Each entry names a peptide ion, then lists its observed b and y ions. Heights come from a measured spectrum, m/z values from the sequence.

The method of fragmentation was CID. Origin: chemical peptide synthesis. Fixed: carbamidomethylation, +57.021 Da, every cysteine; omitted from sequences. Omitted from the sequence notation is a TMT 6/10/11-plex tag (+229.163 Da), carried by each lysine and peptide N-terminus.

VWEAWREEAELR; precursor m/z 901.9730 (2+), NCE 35
• 288.203 / 50 <y2>
• 329.239 / 17 <b1>
• 373.688 / 1 <y6 2+>
• 417.246 / 2 <y3>
• 451.738 / 2 <y7 2+>
• 488.283 / 26 <y4>
• 515.318 / 12 <b2>
• 529.293 / 2 <b6 2+>
• 544.778 / 1 <y8 2+>
• 580.296 / 6 <y9 2+>
• 593.814 / 5 <b7 2+>
• 617.325 / 24 <y5>
• 644.361 / 41 <b3>
• 658.335 / 10 <b8 2+>
• 693.854 / 7 <b9 2+>
• 715.398 / 24 <b4>
• 737.857 / 11 <y11 2+>
• 746.368 / 22 <y6>
• 758.375 / 36 <b10 2+>
• 814.917 / 38 <b11 2+>
• 1057.578 / 13 <b6>
• 1088.548 / 6 <y8>
• 1159.585 / 25 <y9>
• 1186.621 / 22 <b7>
• 1288.628 / 4 <y10>
• 1315.663 / 39 <b8>
• 1386.700 / 9 <b9>
• 1474.707 / 6 <y11>
• 1515.743 / 100 <b10>
• 1628.827 / 24 <b11>

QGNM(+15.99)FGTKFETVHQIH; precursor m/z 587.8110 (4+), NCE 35
• 267.643 / 9 <y4 2+>
• 269.161 / 2 <y2>
• 317.177 / 2 <y5 2+>
• 358.229 / 20 <b1>
• 367.701 / 9 <y6 2+>
• 397.219 / 7 <y3>
• 415.250 / 4 <b2>
• 432.222 / 13 <y7 2+>
• 456.593 / 2 <y9 3+>
• 490.275 / 15 <y10 3+>
• 505.756 / 22 <y8 2+>
• 509.282 / 7 <y11 3+>
• 529.293 / 37 <b3>
• 534.278 / 28 <y4>
• 558.305 / 15 <y12 3+>
• 607.317 / 9 <y13 3+>
• 633.347 / 15 <y5>
• 645.331 / 15 <y14 3+>
• 651.342 / 22 <b13 3+>
• 664.338 / 4 <y15 3+>
• 669.866 / 46 <b8 2+>
• 676.329 / 50 <b4>
• 684.385 / 26 <y9 2+>
• 694.028 / 61 <b14 3+>
• 731.722 / 78 <b15 3+>
• 734.394 / 57 <y6>
• 743.400 / 7 <b9 2+>
• 763.420 / 100 <y11 2+>
• 807.921 / 15 <b10 2+>
• 823.397 / 7 <b5>
• 836.954 / 57 <y12 2+>
• 858.445 / 9 <b11 2+>
• 863.437 / 11 <y7>
• 880.418 / 2 <b6>
• 907.979 / 9 <b12 2+>
• 1010.505 / 11 <y8>

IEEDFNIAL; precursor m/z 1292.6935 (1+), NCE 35
• 472.297 / 5 <b2>
• 601.339 / 8 <b3>
• 716.366 / 44 <b4>
• 863.435 / 18 <b5>
• 977.478 / 81 <b6>
• 1090.562 / 100 <b7>
• 1161.599 / 70 <b8>

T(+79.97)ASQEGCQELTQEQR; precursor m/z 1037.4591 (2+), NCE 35
• 303.178 / 18 <y2>
• 411.184 / 24 <b1>
• 432.220 / 23 <y3>
• 452.230 / 4 <y7 2+>
• 482.221 / 14 <b2>
• 560.279 / 37 <y4>
• 569.253 / 9 <b3>
• 661.326 / 58 <y5>
• 697.312 / 36 <b4>
• 753.336 / 3 <y12 2+>
• 774.410 / 66 <y6>
• 796.852 / 2 <y13 2+>
• 826.355 / 75 <b5>
• 832.371 / 9 <y14 2+>
• 883.376 / 2 <b6>
• 903.453 / 32 <y7>
• 1043.407 / 3 <b7>
• 1171.465 / 24 <b8>
• 1191.542 / 14 <y9>
• 1248.564 / 100 <y10>
• 1300.508 / 32 <b9>
• 1377.606 / 47 <y11>
• 1413.592 / 36 <b10>
• 1505.665 / 31 <y12>
• 1514.640 / 3 <b11>
• 1592.697 / 30 <y13>
• 1642.698 / 8 <b12>
• 1663.734 / 99 <y14>
• 1771.741 / 24 <b13>
• 1899.799 / 5 <b14>

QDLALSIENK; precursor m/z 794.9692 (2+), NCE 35
• 358.229 / 17 <b1>
• 376.276 / 22 <y1>
• 473.256 / 100 <b2>
• 490.319 / 36 <y2>
• 558.845 / 4 <y8 2+>
• 586.340 / 33 <b3>
• 619.361 / 33 <y3>
• 657.377 / 54 <b4>
• 732.445 / 21 <y4>
• 770.461 / 46 <b5>
• 819.477 / 57 <y5>
• 857.493 / 19 <b6>
• 932.561 / 38 <y6>
• 970.577 / 8 <b7>
• 1003.599 / 36 <y7>
• 1099.620 / 30 <b8>
• 1116.683 / 64 <y8>
• 1213.663 / 15 <b9>
• 1231.710 / 30 <y9>

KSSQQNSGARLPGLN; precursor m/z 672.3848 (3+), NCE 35
• 294.218 / 12 <b1 2+>
• 337.734 / 7 <b2 2+>
• 381.250 / 19 <b3 2+>
• 399.235 / 2 <y8 2+>
• 400.219 / 19 <y4>
• 445.279 / 48 <b4 2+>
• 509.308 / 81 <b5 2+>
• 513.303 / 10 <y5>
• 566.330 / 100 <b6 2+>
• 587.428 / 24 <b1>
• 609.846 / 59 <b7 2+>
• 627.831 / 9 <y12 2+>
• 638.357 / 43 <b8 2+>
• 674.460 / 7 <b2>
• 714.863 / 5 <y14 2+>
• 740.441 / 5 <y7>
• 751.926 / 67 <b10 2+>
• 761.492 / 9 <b3>
• 797.463 / 24 <y8>
• 808.468 / 52 <b11 2+>
• 884.495 / 43 <y9>
• 885.505 / 76 <b13 2+>
• 889.551 / 16 <b4>
• 942.047 / 19 <b14 2+>
• 998.538 / 24 <y10>
• 1017.609 / 3 <b5>
• 1126.596 / 10 <y11>
• 1254.655 / 3 <y12>
• 1341.687 / 2 <y13>
• 1428.719 / 3 <y14>

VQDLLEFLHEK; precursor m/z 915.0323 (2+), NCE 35
• 329.239 / 13 <b1>
• 376.276 / 41 <y1>
• 457.297 / 13 <b2>
• 505.318 / 32 <y2>
• 516.290 / 4 <y6 2+>
• 572.324 / 100 <b3>
• 642.377 / 53 <y3>
• 662.877 / 3 <b9 2+>
• 685.408 / 29 <b4>
• 686.887 / 7 <y9 2+>
• 727.398 / 6 <b10 2+>
• 750.917 / 6 <y10 2+>
• 755.461 / 27 <y4>
• 798.492 / 33 <b5>
• 902.530 / 27 <y5>
• 927.535 / 36 <b6>
• 1031.572 / 28 <y6>
• 1074.603 / 38 <b7>
• 1144.656 / 24 <y7>
• 1187.687 / 39 <b8>
• 1257.740 / 75 <y8>
• 1324.746 / 18 <b9>
• 1372.767 / 15 <y9>
• 1453.789 / 25 <b10>
• 1500.826 / 15 <y10>

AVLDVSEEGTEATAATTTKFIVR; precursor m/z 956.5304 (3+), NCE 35
• 274.187 / 2 <y2>
• 301.207 / 12 <b1>
• 387.271 / 2 <y3>
• 400.276 / 22 <b2>
• 446.303 / 2 <y5 2+>
• 496.826 / 3 <y6 2+>
• 513.360 / 19 <b3>
• 534.340 / 14 <y4>
• 547.350 / 7 <y7 2+>
• 597.874 / 14 <y8 2+>
• 628.387 / 93 <b4>
• 633.393 / 12 <y9 2+>
• 668.911 / 16 <y10 2+>
• 719.435 / 14 <y11 2+>
• 727.455 / 38 <b5>
• 754.954 / 36 <y12 2+>
• 814.487 / 22 <b6>
• 819.475 / 14 <y13 2+>
• 869.999 / 12 <y14 2+>
• 891.598 / 21 <y5>
• 898.509 / 57 <y15 2+>
• 943.530 / 28 <b7>
• 963.031 / 3 <y16 2+>
• 992.645 / 14 <y6>
• 1027.552 / 12 <y17 2+>
• 1071.068 / 45 <y18 2+>
• 1072.572 / 41 <b8>
• 1093.693 / 26 <y7>
• 1120.602 / 100 <y19 2+>
• 1129.594 / 14 <b9>
• 1167.626 / 5 <b19 2+>
• 1178.116 / 24 <y20 2+>
• 1194.741 / 38 <y8>
• 1230.641 / 12 <b10>
• 1234.658 / 41 <y21 2+>
• 1241.160 / 9 <b20 2+>
• 1265.778 / 31 <y9>
• 1284.192 / 19 <y22 2+>
• 1297.702 / 21 <b21 2+>
• 1336.815 / 26 <y10>
• 1347.236 / 28 <b22 2+>
• 1359.684 / 17 <b11>
• 1430.721 / 9 <b12>
• 1437.863 / 17 <y11>
• 1508.900 / 14 <y12>
• 1531.769 / 3 <b13>
• 1602.806 / 3 <b14>
• 1637.942 / 3 <y13>
• 1673.843 / 2 <b15>
• 1738.990 / 2 <y14>
• 1796.011 / 3 <y15>

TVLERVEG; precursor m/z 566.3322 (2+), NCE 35
• 230.629 / 11 <y4 2+>
• 304.150 / 2 <y3>
• 331.218 / 11 <b1>
• 401.227 / 8 <y7 2+>
• 414.761 / 51 <b5 2+>
• 430.286 / 18 <b2>
• 460.251 / 27 <y4>
• 464.295 / 10 <b6 2+>
• 528.816 / 100 <b7 2+>
• 543.370 / 30 <b3>
• 589.294 / 5 <y5>
• 672.413 / 34 <b4>
• 702.378 / 14 <y6>
• 801.446 / 20 <y7>

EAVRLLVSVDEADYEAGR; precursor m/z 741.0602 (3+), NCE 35
• 303.178 / 11 <y3>
• 343.213 / 7 <b4 2+>
• 359.213 / 4 <b1>
• 391.177 / 3 <y7 2+>
• 399.755 / 2 <b5 2+>
• 430.250 / 3 <b2>
• 432.220 / 2 <y4>
• 456.297 / 6 <b6 2+>
• 505.832 / 7 <b7 2+>
• 529.318 / 4 <b3>
• 549.348 / 4 <b8 2+>
• 562.746 / 1 <y10 2+>
• 595.283 / 61 <y5>
• 598.882 / 6 <b9 2+>
• 655.797 / 3 <y12 2+>
• 656.395 / 100 <b10 2+>
• 685.419 / 2 <b4>
• 710.310 / 9 <y6>
• 712.339 / 4 <y13 2+>
• 720.917 / 29 <b11 2+>
• 756.435 / 5 <b12 2+>
• 768.881 / 1 <y14 2+>
• 781.348 / 20 <y7>
• 798.503 / 1 <b5>
• 813.949 / 79 <b13 2+>
• 895.480 / 12 <b14 2+>
• 896.465 / 3 <y16 2+>
• 910.390 / 31 <y8>
• 911.588 / 17 <b6>
• 931.984 / 5 <y17 2+>
• 960.002 / 36 <b15 2+>
• 995.520 / 7 <b16 2+>
• 1010.656 / 6 <b7>
• 1024.031 / 13 <b17 2+>
• 1025.417 / 17 <y9>
• 1097.688 / 1 <b8>
• 1124.485 / 3 <y10>
• 1211.517 / 7 <y11>
• 1310.586 / 2 <y12>
• 1311.783 / 2 <b10>
• 1536.754 / 1 <y14>